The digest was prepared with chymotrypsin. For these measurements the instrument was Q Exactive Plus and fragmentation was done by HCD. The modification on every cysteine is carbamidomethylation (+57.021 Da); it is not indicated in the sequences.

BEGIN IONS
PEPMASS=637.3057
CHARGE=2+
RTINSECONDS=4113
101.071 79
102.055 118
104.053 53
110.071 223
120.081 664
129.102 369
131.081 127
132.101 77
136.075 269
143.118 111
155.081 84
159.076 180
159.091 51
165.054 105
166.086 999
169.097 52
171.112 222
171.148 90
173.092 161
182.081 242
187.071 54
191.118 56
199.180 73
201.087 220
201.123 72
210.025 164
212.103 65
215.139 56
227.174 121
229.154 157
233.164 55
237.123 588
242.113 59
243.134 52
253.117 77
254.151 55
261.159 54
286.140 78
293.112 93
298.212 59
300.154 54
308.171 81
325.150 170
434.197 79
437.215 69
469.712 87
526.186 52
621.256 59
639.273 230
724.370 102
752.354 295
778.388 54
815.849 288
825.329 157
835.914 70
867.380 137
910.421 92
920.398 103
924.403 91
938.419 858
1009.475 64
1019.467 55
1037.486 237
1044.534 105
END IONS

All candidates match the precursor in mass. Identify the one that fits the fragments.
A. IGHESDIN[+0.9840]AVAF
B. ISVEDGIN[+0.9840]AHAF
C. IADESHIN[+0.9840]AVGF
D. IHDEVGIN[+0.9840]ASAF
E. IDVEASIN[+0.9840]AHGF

A fits best. The b and y ions that match come to 12 for A, 4 for B, 2 for C, 3 for D and 1 for E.

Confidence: 99%
Fragment assignments:
| m/z | ion |
|---|---|
| 102.055 | imm. E |
| 110.071 | imm. H |
| 120.081 | imm. F |
| 143.118 | a2 |
| 159.076 | internal-N[+0.9840]A-28 |
| 166.086 | y1 |
| 171.112 | b2 |
| 187.071 | internal-N[+0.9840]A |
| 237.123 | y2 |
| 286.140 | internal-N[+0.9840]AV |
| 300.154 | internal-IN[+0.9840]A |
| 308.171 | b3 |
| 434.197 | b8^2+ |
| 437.215 | b4 |
| 469.712 | b9^2+ |
| 621.256 | b6-18 |
| 639.273 | b6 |
| 752.354 | b7 |
| 867.380 | b8 |
| 910.421 | a9 |
| 938.419 | b9 |
| 1019.467 | b10-18 |
| 1037.486 | b10 |